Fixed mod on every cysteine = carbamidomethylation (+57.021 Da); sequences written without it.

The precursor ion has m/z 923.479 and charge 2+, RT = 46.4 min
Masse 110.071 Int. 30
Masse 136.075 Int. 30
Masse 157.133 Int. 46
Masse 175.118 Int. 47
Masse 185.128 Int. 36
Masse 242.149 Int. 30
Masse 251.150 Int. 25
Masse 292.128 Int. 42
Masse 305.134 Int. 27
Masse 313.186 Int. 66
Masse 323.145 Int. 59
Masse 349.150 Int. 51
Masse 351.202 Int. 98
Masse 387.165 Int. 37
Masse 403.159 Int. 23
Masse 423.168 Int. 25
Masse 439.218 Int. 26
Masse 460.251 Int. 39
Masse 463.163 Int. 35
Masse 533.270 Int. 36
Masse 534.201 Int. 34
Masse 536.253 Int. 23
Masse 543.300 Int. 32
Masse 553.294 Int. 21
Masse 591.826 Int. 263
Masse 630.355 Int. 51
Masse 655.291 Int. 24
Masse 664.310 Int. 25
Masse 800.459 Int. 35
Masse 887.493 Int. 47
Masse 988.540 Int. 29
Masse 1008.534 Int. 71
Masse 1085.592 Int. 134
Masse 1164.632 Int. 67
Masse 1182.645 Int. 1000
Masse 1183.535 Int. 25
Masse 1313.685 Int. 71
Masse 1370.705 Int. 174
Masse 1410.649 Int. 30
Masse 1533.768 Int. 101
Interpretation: ALQYGMPPTSGIGIGIDR (prob. 99%)
Matched intensity: 81%
Cleavages seen: 12 of 17
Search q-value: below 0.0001
Protein's organism: Prevotella intermedia
Neutral mass: 1844.943 Da
Assigned peaks:
175.118,y1
460.251,y4
630.355,y6
800.459,y8
887.493,y9
988.540,y10
1085.592,y11
543.300,y11^2+
1182.645,y12
591.826,y12^2+
1313.685,y13
1370.705,y14
1533.768,y15
185.128,b2
313.186,b3
533.270,b5
664.310,b6
1164.632,y12-H2O
157.133,a2
242.149,internal LQ
292.128,internal QY
349.150,internal QYG
553.294,internal PPTSGI
136.075,imm(Y)
Apparently also in the isolation window: NAHLNIAYFFTDYEK/2 at m/z 923.44, with b3 323.145, y3 439.218, y5 655.291, y9 1183.535, y11 1410.649

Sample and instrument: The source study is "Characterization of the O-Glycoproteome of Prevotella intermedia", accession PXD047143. Organism: Prevotella intermedia ATCC 25611 = DSM 20706. Conditions of this sample: strain: ATCC 25611. Proteins were proteolysed with trypsin. Acquisition instrument: Orbitrap Fusion Lumos.